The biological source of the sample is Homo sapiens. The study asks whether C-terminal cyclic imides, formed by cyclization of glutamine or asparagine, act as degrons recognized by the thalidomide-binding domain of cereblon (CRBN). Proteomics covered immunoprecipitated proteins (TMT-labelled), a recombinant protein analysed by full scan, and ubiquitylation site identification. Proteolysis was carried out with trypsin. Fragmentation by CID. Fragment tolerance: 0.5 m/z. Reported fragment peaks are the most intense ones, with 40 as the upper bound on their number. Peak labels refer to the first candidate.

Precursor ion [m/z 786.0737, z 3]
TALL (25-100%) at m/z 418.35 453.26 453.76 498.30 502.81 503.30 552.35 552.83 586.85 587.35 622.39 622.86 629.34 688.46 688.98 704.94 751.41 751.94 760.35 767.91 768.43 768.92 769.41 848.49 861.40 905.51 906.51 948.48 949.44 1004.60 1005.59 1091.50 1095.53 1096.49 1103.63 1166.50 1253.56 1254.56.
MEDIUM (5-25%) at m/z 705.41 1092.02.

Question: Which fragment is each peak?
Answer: 498.30 (y4), 629.34 (y5), 760.35 (y6), 861.40 (y7), 948.48 (y8), 1095.53 (y9), 1166.50 (y10), 1253.56 (y11), 418.35 (b1), 848.49 (b5), 905.51 (b6), 1004.60 (b7), 1103.63 (b8), 704.94 (b11++), 1091.50 (b18++), 586.85 (b9-H2O++), 622.39 (b10-H2O++), 906.51 (b6 isotope), 949.44 (y8 isotope), 1005.59 (b7 isotope), 1096.49 (y9 isotope), 1254.56 (y11 isotope)

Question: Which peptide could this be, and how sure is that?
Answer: [TMTpro]-LSNTQGVVSAFSTMMSVHR
Probability correct: 0.99